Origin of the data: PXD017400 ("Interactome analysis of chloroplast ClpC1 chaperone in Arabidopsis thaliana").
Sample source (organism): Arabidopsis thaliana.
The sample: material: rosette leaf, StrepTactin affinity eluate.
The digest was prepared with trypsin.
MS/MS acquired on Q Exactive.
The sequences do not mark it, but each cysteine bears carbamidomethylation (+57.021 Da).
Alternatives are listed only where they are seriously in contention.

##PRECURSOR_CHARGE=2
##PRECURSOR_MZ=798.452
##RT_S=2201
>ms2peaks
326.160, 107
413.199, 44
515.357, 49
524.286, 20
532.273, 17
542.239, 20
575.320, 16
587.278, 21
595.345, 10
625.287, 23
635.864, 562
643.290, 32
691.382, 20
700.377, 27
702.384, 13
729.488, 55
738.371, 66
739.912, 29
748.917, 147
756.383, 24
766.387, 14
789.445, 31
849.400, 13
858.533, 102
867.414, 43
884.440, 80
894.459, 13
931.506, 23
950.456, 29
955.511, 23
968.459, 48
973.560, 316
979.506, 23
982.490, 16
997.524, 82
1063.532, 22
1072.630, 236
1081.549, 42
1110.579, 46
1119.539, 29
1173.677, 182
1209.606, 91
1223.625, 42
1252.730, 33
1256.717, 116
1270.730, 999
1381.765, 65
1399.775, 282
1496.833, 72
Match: no peptide assigned
Precursor neutral mass: 1594.889 Da